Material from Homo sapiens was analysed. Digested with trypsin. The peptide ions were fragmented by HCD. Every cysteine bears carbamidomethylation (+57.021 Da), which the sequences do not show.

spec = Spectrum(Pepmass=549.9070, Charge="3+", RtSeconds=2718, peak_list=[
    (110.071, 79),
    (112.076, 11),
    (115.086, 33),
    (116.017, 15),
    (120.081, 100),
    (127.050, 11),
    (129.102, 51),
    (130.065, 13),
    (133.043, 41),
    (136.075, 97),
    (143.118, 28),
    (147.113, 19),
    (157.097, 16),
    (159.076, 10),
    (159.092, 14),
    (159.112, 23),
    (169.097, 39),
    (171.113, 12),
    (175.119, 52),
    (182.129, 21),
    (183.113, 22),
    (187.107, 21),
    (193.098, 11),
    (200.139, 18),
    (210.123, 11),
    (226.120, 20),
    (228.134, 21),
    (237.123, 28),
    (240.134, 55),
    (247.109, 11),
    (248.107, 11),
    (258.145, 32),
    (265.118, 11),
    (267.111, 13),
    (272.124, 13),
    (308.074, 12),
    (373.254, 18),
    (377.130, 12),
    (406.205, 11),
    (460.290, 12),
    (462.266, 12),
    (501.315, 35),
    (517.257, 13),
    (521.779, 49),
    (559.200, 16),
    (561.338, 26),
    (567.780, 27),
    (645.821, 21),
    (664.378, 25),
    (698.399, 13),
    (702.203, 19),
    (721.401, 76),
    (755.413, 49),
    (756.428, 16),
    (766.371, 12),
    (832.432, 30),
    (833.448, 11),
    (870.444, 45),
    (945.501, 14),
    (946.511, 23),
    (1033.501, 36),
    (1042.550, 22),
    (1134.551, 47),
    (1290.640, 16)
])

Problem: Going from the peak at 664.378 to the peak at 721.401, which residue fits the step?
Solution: Observed 57.023, residue mass 57.021, matched to glycine (G).

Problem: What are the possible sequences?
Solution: FSCM(ox)CPQGYQVVR
Match probability: 0.99

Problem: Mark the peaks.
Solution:
m/z 175.119: y1
m/z 373.254: y3
m/z 501.315: y4
m/z 664.378: y5
m/z 721.401: y6
m/z 946.511: y8
m/z 702.203: b5
m/z 832.432: y7-NH3
m/z 377.130: b3-H2O
m/z 120.081: immonium F
m/z 133.043: immonium C(cam)
m/z 136.075: immonium Y

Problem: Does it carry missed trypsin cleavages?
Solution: The peptide contains none.

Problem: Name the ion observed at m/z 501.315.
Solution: m/z 501.315 represents y4, namely the last 4 residues (QVVR), charge 1+.

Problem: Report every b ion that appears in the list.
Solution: b5.